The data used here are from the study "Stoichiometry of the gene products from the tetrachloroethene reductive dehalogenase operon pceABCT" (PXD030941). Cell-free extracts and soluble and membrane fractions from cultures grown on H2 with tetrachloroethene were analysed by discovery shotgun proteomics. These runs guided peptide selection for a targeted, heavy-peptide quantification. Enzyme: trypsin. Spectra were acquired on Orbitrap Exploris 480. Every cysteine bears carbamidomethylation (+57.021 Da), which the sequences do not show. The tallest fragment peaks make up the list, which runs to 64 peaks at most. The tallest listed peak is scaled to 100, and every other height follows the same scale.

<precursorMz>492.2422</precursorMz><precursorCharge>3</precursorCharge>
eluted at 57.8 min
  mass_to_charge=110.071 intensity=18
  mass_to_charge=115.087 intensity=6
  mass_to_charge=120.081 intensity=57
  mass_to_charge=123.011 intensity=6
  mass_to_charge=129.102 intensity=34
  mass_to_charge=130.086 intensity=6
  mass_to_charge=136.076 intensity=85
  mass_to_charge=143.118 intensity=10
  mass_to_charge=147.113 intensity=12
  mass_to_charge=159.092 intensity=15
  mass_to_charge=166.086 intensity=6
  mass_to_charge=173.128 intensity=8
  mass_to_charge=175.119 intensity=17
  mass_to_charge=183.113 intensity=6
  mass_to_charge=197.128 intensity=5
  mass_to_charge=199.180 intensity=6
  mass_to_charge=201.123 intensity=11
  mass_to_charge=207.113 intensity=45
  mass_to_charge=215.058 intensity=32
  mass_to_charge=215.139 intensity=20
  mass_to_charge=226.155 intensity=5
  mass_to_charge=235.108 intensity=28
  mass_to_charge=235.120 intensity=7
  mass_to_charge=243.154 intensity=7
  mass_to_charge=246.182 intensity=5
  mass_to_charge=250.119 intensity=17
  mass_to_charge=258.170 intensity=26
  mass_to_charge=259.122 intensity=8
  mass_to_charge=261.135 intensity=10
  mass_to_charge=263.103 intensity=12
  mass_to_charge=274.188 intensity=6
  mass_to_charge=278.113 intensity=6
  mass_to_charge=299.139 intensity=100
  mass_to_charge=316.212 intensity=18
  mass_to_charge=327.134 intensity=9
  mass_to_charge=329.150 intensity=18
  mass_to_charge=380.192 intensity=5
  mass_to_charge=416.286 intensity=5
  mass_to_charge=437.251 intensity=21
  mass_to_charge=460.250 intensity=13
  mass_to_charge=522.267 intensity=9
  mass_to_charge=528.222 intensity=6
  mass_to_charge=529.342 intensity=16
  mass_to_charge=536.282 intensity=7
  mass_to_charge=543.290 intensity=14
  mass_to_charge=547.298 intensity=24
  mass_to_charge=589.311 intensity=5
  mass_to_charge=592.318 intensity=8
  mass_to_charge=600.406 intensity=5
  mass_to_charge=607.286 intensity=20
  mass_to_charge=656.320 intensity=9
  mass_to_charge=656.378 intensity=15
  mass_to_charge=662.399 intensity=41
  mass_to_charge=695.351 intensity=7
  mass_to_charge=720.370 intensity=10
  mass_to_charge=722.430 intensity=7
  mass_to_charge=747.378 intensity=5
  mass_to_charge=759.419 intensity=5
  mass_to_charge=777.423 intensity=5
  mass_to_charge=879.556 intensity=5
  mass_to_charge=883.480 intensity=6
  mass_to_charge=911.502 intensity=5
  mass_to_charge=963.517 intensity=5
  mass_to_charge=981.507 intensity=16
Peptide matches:
1) SFNYWDPKPHLA, highly likely, 90%
Elemental formula: C71H95N17O18
Theoretical neutral mass: 1473.7041 Da
Matched intensity: 33%
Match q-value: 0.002
Precursor neutral mass: 1473.705 Da
Stretches of unproven order: S1-F2, N3-W5, P7-K8, P9-A12
What each peak is:
437.25: y4
662.40: y6
777.42: y7
235.11: b2
759.42: y7-H2O
207.11: a2
110.07: H immonium
120.08: F immonium
136.08: Y immonium
159.09: W immonium